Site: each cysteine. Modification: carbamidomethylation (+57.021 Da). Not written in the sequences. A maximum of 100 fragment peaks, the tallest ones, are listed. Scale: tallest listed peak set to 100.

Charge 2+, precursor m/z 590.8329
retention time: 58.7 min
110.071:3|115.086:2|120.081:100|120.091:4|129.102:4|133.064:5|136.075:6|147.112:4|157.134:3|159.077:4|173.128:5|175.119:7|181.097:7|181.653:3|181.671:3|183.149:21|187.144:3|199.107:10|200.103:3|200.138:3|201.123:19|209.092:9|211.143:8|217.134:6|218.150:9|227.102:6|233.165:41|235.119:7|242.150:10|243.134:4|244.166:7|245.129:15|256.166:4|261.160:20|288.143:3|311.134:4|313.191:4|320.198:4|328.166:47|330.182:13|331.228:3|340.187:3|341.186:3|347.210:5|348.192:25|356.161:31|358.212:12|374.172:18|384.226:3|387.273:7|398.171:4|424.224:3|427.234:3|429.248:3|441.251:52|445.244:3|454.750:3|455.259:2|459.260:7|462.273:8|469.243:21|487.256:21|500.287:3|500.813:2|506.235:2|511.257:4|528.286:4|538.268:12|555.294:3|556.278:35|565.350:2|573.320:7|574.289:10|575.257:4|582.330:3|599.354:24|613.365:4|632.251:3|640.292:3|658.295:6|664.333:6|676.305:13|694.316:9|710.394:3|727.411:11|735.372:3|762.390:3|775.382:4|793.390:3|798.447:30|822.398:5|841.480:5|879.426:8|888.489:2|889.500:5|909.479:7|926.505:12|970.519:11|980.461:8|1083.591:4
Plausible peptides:
* PIEEVIAANPK (0.90)
Modified residues: none; Mass error: +1.1 ppm; Cleavages seen: 9 of 10; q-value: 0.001; Protein: Pre-mycofactocin synthase (mftD, P9WND7); Observed mass: 1179.651 Da; Order not shown by the fragments: E4-V5
Fragment annotation:
129.10	y1-H2O
147.11	y1
183.15	a2
211.14	b2
244.17	y2
340.19	b3
341.19	y3-NH3
358.21	y3
429.25	y4
500.29	y5
582.33	precursor-NH3^2+
613.37	y6
841.48	y8
970.52	y9
1083.59	y10

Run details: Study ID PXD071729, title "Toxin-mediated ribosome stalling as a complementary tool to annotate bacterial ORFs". Sample from Mycobacterium tuberculosis H37Rv. Enzyme used for proteolysis: trypsin. The instrument used was Orbitrap Eclipse.